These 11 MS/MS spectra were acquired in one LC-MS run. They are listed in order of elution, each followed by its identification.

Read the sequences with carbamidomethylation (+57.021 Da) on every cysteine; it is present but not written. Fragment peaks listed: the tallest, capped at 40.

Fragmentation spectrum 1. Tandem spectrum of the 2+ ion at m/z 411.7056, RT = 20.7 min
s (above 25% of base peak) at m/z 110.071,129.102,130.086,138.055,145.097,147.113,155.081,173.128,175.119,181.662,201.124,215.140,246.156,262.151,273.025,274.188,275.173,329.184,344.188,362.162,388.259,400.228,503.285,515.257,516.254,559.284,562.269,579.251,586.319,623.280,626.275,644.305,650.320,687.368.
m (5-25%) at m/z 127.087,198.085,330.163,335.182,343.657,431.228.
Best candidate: ATM[+15.9949]DGALK
Confidence in the match: very high, 99%
Alternatives: nothing close
Peaks accounted for:
mz,ion
129.102,y1-18
130.086,y1-17
145.097,a2
147.113,y1
155.081,b2-18
388.259,y4
503.285,y5
586.319,y6-64
650.320,y6
687.368,y7-64

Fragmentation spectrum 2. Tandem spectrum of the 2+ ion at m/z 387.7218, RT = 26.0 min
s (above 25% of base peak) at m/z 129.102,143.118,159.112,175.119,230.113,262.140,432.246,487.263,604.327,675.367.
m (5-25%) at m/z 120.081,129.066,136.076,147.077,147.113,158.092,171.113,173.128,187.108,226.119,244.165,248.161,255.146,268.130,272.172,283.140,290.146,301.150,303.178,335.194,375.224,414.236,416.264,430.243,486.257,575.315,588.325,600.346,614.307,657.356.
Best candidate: VSGVPSTK
Confidence in the match: very high, 99%
Alternatives: nothing close
Peaks accounted for:
mz,ion
129.102,y1-18
147.113,y1
159.112,a2
187.108,b2
226.119,b3-18
248.161,y2
335.194,y3
414.236,y4-18
432.246,y4
657.356,y7-18
675.367,y7

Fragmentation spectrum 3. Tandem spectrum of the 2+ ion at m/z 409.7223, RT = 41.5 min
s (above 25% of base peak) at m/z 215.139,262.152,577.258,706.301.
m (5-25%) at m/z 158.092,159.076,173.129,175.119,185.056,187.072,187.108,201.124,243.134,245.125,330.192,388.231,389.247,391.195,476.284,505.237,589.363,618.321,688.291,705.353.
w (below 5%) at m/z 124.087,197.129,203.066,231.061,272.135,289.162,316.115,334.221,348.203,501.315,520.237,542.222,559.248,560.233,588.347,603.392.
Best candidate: LSLSAGDR
Confidence in the match: very high, 98%
Alternatives: nothing close
Peaks accounted for:
mz,ion
158.092,y1-17
173.129,a2
175.119,y1
201.124,b2
272.135,y2-18
505.237,y5
618.321,y6
705.353,y7

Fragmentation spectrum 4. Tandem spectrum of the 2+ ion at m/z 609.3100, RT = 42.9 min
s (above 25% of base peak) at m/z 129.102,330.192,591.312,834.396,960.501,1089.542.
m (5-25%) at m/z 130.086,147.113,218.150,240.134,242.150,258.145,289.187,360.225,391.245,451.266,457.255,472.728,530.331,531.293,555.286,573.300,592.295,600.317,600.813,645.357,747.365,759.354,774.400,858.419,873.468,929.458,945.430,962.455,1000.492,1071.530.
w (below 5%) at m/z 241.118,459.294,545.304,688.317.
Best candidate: AALQSSDDAALR
Confidence in the match: high, 90%
Alternatives: nothing close
Peaks accounted for:
mz,ion
472.728,y9-18^2
545.304,y5
747.365,y7
834.396,y8
945.430,y9-17
962.455,y9
Further peaks fit a co-eluting peptide: KESVEDAVAAAK (2+, m/z 609.32): y1 147.113, y2 218.150, b2 258.145, y3 289.187, y4 360.225, y5 459.294, y6 530.331, y7 645.357, b6 688.317, b7 759.354, y8 774.400, b8 858.419, y9 873.468, b9 929.458, y10 960.501, b10 1000.492, b11 1071.530, y11 1089.542

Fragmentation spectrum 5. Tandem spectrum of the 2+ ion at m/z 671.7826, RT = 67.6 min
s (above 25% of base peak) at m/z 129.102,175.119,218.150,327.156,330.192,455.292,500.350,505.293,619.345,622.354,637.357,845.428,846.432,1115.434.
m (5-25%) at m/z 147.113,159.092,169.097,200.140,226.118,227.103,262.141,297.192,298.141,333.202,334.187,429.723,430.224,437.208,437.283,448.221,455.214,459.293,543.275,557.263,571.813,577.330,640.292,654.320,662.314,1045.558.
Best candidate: AGVGGDMDACYAR
Confidence in the match: high, 90%
Alternatives: nothing close
Peaks accounted for:
mz,ion
175.119,y1
200.140,a3
640.292,y5
1115.434,y10

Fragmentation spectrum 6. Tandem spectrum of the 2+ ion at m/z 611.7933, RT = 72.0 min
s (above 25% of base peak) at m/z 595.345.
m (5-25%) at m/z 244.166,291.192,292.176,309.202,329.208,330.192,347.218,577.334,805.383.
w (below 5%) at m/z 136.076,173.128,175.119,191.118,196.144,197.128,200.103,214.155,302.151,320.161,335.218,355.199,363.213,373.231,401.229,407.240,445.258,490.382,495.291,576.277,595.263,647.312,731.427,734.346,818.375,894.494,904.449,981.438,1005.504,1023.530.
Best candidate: QIYDQMAEPK
Confidence in the match: high, 90%
Alternatives: nothing close
Peaks accounted for:
mz,ion
136.076,Imm-Y
214.155,a2
244.166,y2
355.199,y3-18
818.375,y7
981.438,y8
Further peaks fit a co-eluting peptide: AFTVASAGASADR (2+, m/z 612.31): y1 175.119, b3 320.161, y6 576.277, y7 647.312, y8 734.346, y9 805.383, y10 904.449

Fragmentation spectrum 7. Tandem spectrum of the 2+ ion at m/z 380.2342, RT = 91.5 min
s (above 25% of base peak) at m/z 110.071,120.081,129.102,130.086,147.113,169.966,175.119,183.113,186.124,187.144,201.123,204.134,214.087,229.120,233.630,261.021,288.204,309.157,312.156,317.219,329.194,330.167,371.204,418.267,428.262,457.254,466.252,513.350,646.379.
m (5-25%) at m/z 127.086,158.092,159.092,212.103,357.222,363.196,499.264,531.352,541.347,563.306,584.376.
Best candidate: LDLTLGK
Confidence in the match: very high, 99%
Alternatives: nothing close
Peaks accounted for:
mz,ion
129.102,y1-18
130.086,y1-17
147.113,y1
186.124,y2-18
201.123,a2
204.134,y2
229.120,b2
312.156,int. DLT-18
317.219,y3
330.167,int. DLT
418.267,y4
531.352,y5
646.379,y6

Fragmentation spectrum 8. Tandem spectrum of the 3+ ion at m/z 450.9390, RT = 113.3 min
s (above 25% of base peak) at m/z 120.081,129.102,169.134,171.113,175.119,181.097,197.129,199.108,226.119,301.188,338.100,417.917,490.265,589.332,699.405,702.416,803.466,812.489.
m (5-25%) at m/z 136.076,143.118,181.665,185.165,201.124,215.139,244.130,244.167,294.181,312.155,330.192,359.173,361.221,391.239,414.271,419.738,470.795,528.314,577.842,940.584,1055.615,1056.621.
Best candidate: VPVDKIGEVIGPK
Confidence in the match: very high, 99%
Alternatives: nothing close
Peaks accounted for:
mz,ion
129.102,y1-18
169.134,a2
197.129,b2
244.167,y2
301.188,y3
312.155,int. PVD
414.271,y4
417.917,y12^3
419.738,b8^2
470.795,y9^2
528.314,y10^2
577.842,y11^2
699.405,y7
812.489,y8
940.584,y9
1055.615,y10
1056.621,y10+i

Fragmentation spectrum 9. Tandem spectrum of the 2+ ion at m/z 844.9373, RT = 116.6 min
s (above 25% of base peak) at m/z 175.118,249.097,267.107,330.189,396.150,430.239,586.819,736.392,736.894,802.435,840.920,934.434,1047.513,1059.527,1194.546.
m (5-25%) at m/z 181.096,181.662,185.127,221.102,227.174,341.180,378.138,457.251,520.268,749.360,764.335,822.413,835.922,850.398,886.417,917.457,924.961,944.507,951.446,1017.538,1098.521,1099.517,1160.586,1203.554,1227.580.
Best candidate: LQGTELLGLADNAMSR
Confidence in the match: high, 90%
Alternatives: nothing close
Peaks accounted for:
mz,ion
175.118,y1
764.335,y7
835.922,parent-18^2
934.434,y9
1047.513,y10
1160.586,y11

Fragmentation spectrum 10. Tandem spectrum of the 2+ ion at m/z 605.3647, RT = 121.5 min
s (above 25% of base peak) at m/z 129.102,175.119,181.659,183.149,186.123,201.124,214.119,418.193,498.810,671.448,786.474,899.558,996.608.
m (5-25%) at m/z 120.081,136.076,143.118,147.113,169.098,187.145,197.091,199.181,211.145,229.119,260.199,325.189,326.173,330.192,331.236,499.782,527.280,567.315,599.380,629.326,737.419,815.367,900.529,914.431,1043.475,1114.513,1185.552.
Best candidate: VNPLDGALVALK
Confidence in the match: very high, 99%
Alternatives: nothing close
Peaks accounted for:
mz,ion
129.102,y1-18
147.113,y1
183.149,int. PL-28
186.123,a2
197.091,b2-17
201.124,int. LD-28
211.145,int. PL
214.119,b2
229.119,int. LD
260.199,y2
325.189,int. NPL
326.173,int. PLD
331.236,y3
498.810,y10^2
567.315,int. PLDGAL
671.448,y7
786.474,y8
899.558,y9
996.608,y10
Further peaks fit a co-eluting peptide: ILGAFEAAEVSTDHAER (3+, m/z 605.97): y1 175.119, y7 815.367, y8 914.431, y9 1043.475, y10 1114.513, y11 1185.552

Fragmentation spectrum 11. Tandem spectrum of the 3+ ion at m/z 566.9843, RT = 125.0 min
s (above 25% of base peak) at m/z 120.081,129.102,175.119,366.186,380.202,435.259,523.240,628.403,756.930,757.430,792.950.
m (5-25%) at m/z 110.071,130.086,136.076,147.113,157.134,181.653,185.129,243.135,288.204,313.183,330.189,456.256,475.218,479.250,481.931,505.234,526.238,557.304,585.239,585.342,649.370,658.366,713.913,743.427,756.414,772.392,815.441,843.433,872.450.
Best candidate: RITDATNAIDPLSAIK
Confidence in the match: high, 90%
Alternatives: nothing close
Peaks accounted for:
mz,ion
129.102,y1-18
130.086,y1-17
147.113,y1
557.304,b5
628.403,y6
743.427,y7
772.392,b7
815.441,a8
843.433,b8

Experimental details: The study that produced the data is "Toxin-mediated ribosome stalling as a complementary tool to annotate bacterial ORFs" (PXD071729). Sample species: Mycobacterium tuberculosis H37Rv. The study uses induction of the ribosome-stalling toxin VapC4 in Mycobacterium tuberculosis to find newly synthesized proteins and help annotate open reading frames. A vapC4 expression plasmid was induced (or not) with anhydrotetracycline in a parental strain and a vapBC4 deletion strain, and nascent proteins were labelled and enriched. Protein cleavage by trypsin. The data come from Orbitrap Eclipse.